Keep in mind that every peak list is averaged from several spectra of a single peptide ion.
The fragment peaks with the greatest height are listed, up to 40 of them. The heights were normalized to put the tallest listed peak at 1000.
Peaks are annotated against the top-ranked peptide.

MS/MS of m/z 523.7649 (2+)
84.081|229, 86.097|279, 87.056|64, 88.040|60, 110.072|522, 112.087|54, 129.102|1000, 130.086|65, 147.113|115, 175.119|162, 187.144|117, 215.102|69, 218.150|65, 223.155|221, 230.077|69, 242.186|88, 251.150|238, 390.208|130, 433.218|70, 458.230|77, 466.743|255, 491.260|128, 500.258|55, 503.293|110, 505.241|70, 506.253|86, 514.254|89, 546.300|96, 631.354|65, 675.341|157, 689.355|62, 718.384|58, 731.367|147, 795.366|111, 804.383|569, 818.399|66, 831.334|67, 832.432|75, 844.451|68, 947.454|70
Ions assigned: 86.10 (imm(L/I)); 175.12 (y1); 390.21 (y3); 503.29 (y4); 832.43 (y7); 947.45 (y8); 215.10 (b2); 631.35 (y5); 87.06 (imm(N)); 88.04 (imm(D)); 718.38 (y6); 112.09 (imm(R-NH3))
Suggested sequence: VDNSQITNR
Confidence in the match: 99%
PTMs: none
Molecular formula: C41H71N15O17
Explained intensity: 20%
Protein's organism: Escherichia coli
Order not fixed by the main ion series: T7-N8

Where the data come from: Organism of origin: Escherichia coli. Peptides were fragmented with HCD.